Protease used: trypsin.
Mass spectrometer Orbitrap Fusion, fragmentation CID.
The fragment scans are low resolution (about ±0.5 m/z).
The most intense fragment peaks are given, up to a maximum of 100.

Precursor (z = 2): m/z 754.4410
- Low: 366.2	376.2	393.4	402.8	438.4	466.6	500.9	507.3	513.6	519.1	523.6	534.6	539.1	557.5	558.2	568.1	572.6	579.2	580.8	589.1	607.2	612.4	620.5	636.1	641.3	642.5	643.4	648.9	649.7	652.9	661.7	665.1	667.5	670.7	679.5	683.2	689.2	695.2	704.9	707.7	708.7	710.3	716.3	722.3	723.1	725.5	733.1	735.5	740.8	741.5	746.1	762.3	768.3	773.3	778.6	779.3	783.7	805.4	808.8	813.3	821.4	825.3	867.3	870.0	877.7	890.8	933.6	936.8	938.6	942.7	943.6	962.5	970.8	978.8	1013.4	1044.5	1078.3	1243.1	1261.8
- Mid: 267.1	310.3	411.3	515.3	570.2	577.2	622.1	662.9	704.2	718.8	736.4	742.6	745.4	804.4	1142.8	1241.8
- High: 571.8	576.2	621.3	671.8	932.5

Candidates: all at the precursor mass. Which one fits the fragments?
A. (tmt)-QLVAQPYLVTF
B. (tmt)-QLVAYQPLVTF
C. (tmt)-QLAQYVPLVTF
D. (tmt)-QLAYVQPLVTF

B, which is (tmt)-QLVAYQPLVTF.

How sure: very high
Peak labels: y2 (267.1), y5 (576.2), y6 (704.2), y8 (938.6), b3 (570.2), b4 (641.3), b5 (804.4), b6 (932.5), b8 (1142.8), b9 (1241.8), p-H2O²⁺ (745.4), y5 13C (577.2), b5 13C (805.4), b6 13C (933.6)